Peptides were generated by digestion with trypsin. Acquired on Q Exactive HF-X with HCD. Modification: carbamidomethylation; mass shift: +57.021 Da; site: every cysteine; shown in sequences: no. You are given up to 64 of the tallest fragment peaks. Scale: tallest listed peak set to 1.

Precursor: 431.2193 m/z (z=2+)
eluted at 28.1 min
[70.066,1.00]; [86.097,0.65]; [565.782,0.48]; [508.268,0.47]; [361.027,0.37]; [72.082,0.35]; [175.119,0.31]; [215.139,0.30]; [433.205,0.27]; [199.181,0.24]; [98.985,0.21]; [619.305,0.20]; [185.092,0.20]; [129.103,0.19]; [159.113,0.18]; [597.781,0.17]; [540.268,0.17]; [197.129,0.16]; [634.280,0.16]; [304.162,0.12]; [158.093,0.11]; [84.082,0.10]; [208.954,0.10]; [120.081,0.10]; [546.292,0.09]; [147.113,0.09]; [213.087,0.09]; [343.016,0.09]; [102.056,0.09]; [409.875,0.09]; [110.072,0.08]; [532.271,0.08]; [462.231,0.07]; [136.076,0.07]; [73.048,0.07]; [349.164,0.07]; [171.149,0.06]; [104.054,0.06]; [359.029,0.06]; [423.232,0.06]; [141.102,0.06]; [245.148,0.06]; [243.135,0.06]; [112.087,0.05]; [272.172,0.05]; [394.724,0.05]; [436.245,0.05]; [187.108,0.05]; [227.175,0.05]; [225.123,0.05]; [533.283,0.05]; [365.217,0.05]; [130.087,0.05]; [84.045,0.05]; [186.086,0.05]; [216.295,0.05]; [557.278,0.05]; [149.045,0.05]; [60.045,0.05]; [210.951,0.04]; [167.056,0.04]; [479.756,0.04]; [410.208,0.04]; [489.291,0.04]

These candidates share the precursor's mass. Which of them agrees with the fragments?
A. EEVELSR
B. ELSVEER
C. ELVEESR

Choose B, ELSVEER.

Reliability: 0.95
Identified fragments: 60.045 = Imm-S | 72.082 = Imm-V | 84.045 = Imm-E-H2O | 86.097 = Imm-L/I | 102.056 = a1 | 112.087 = Imm-R-NH3 | 158.093 = y1-NH3 | 175.119 = y1 | 215.139 = a2 | 225.123 = b2-H2O | 243.135 = b2 | 304.162 = y2 | 433.205 = y3 | 532.271 = y4 | 540.268 = b5-H2O | 619.305 = y5